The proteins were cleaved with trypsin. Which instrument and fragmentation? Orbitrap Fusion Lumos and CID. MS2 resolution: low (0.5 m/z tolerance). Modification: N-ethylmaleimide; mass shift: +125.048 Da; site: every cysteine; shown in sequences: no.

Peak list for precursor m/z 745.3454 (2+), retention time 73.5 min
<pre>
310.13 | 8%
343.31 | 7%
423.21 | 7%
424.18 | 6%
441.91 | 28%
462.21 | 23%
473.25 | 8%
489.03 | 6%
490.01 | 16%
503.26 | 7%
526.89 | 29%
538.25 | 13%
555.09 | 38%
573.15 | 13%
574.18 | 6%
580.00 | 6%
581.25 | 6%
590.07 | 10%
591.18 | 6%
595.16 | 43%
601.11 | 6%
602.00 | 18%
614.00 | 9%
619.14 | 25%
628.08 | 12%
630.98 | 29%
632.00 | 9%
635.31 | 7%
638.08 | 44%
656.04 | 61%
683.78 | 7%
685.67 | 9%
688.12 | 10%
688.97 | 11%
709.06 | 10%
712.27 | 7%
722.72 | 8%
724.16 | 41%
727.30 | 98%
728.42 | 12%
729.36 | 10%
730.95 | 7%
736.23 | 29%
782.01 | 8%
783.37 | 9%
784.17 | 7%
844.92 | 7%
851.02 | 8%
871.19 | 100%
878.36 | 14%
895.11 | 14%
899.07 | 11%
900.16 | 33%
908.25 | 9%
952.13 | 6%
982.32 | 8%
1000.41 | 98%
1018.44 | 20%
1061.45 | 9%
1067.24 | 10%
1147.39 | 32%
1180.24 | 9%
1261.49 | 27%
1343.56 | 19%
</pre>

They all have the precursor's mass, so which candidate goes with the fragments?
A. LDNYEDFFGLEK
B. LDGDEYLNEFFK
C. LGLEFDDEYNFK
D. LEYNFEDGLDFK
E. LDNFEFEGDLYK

E, peptide LDNFEFEGDLYK. Tally of matched b and y ions: 8 for A, 4 for B, 2 for C, 2 for D and 20 for E.

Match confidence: 0.99
Assignments: y2 = 310.13, y3 = 423.21, a4 = 462.21, b4-NH3 = 473.25, b4 = 490.01, y4 = 538.25, y5 = 595.16, b5-H2O = 601.11, b5-NH3 = 602.00, b5 = 619.14, y11++ = 688.97, y6 = 724.16, parent-H2O++ = 736.23, y7 = 871.19, b7-NH3 = 878.36, b7 = 895.11, b8 = 952.13, y8-H2O = 982.32, y8 = 1000.41, b9 = 1067.24, y9 = 1147.39, b10 = 1180.24, y10 = 1261.49, b11 = 1343.56